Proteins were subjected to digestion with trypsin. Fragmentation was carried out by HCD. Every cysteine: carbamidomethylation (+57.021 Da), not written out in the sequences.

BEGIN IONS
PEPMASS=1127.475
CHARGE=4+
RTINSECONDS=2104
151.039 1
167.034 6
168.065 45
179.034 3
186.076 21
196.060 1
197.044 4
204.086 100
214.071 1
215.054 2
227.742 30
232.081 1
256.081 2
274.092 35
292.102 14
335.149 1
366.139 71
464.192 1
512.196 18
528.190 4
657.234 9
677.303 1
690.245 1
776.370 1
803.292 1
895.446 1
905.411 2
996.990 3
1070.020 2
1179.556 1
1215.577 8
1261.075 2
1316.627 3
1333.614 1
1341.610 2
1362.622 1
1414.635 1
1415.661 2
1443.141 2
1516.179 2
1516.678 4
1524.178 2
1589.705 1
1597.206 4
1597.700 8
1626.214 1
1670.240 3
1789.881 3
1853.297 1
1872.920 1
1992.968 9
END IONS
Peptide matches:
1. FLN[+2715.9626]VTPNVEVNVECR with an M+1 precursor, 0.90
PTMs: an N-glycan of composition HexNAc5Hex6Fuc1NeuAc2 on N3
Molecular formula: C181H293N29O100S
Calculated monoisotopic mass: 4504.8454 Da
Explained intensity: 80%
Cleavages seen: 7 of 14
Order not fixed by the main ion series: F1-V4, P6-V8, N11-V12, C14-R15
Matched peaks: y2+ = 335.149 | y3+ = 464.192 | y5+ = 677.303 | y6+ = 776.370 | y7+ = 905.411 | y10+ = 1215.577 | y11+ = 1316.627 | oxonium HexNAc-2H2O = 168.065 | oxonium HexNAc-H2O = 186.076 | oxonium HexNAc = 204.086 | oxonium NeuAc-H2O = 274.092 | oxonium NeuAc = 292.102 | oxonium HexHexNAc = 366.139 | oxonium HexHexNAcFuc = 512.196 | oxonium Hex2HexNAc = 528.190 | oxonium HexHexNAcNeuAc = 657.234 | Y0++ = 895.446 | Y1++ = 996.990 | Y1+Fuc++ = 1070.020 | Y3++ = 1179.556 | Y5++ = 1341.610 | Y0+ = 1789.881 | Y1+ = 1992.968